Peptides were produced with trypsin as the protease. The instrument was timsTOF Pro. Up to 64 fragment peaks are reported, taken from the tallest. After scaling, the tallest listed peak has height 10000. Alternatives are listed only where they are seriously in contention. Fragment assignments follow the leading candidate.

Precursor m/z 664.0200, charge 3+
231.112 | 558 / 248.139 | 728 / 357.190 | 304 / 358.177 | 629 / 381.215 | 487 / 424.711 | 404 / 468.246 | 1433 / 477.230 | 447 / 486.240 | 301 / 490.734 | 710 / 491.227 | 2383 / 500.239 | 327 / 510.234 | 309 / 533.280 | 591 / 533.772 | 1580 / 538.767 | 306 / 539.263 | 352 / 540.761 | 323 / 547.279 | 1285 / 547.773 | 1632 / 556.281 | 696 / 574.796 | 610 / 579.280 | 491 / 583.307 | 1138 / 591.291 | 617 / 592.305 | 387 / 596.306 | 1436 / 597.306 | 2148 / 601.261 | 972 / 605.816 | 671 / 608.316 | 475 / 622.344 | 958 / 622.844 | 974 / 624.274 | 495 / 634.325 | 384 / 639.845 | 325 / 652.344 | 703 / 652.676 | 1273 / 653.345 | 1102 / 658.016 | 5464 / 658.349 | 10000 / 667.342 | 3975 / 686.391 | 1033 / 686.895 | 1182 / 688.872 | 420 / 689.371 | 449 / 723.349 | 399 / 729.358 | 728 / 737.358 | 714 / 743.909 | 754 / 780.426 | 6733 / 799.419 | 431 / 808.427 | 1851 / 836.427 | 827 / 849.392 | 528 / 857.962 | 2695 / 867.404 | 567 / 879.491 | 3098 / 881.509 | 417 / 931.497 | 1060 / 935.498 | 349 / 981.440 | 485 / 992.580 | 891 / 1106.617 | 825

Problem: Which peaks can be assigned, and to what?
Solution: a2 at 248.139, b3-H2O at 357.190, b3-NH3 at 358.177, y3 at 381.215, y4 at 468.246, b4-H2O at 486.240, b8-H2O^2+ at 490.734, b8-NH3^2+ at 491.227, int(EDKH) at 510.234, b9-H2O^2+ at 547.279, b9-NH3^2+ at 547.773, b9^2+ at 556.281, y5-NH3 at 579.280, y5 at 596.306, b10-NH3^2+ at 597.306, b5-H2O at 601.261, b10^2+ at 605.816, y11^2+ at 622.344, y11^2+ 13C at 622.844, b11-H2O^2+ at 653.345, p-H2O^3+ at 658.016, p-NH3^3+ at 658.349, y6 at 667.342, y12^2+ at 686.391, y12^2+ 13C at 686.895, b12-H2O^2+ at 688.872, b12-H2O^2+ 13C at 689.371, b6-H2O at 729.358, y13^2+ at 743.909, y7 at 780.426, y14-H2O^2+ at 799.419, y14^2+ at 808.427, y15^2+ at 857.962, b7-NH3 at 867.404, y8 at 879.491, y16^2+ at 931.497, b8-NH3 at 981.440, y9 at 992.580, y10 at 1106.617

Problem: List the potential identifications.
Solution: {"QFVEDKHNLVLAQSYAK": 0.99}

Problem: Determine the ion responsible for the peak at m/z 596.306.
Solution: The peak at m/z 596.306 is the ion y5, which here means the last 5 residues (QSYAK), charge 1+.

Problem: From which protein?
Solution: Aspartate aminotransferase (EDS130_LOCUS20877, A0A814QF44, Adineta ricciae), residues 289 to 305 (not unique: other genes encoding it, 2).

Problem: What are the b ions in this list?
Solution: b9 and b10.